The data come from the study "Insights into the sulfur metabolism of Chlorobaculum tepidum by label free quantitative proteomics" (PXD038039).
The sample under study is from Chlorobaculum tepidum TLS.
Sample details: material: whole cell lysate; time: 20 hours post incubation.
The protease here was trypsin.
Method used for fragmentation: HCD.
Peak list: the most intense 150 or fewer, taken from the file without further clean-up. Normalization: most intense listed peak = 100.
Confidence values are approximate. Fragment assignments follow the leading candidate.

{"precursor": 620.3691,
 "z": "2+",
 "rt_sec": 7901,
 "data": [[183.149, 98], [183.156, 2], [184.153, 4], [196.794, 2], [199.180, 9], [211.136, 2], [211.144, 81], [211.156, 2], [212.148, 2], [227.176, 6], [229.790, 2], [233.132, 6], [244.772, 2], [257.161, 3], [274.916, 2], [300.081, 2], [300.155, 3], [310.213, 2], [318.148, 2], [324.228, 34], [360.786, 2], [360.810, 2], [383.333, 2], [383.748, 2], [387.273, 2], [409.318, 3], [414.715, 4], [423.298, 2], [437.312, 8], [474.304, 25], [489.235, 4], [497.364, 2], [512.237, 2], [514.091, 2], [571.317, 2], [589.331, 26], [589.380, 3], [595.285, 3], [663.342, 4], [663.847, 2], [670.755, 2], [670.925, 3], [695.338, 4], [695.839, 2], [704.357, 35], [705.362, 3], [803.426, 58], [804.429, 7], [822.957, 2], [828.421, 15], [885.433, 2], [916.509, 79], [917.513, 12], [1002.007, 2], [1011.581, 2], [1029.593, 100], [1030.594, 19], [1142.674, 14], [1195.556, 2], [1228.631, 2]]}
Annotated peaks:
387.273,y3 +IVR
474.304,y4 +S
589.331,y5 +D
704.357,y6 +D
803.426,y7 +V
916.509,y8 +L
1029.593,y9 +I
1142.674,y10 +I
211.144,b2 +PI
324.228,b3 +I
437.312,b4 +L
257.161,y2-NH3
571.317,y5-H2O
1011.581,y9-H2O
183.149,a2
409.318,a4
199.180,internal II-CO
227.176,internal II
184.153,a2 13C
212.148,b2 13C
705.362,y6 13C
804.429,y7 13C
917.513,y8 13C
1030.594,y9 13C
Best candidate: PIILVDDSIVR
Probability correct: 99%
Other contenders: nothing close
Modifications: none; Chemical formula: C56H98N14O17; Calculated monoisotopic mass: 1238.7234 Da; Cleavages seen: 8 of 10; Protein match: Amidophosphoribosyltransferase (purF, Q8KFL3); Organism: Chlorobaculum tepidum; Order not fixed by the main ion series: I9-R11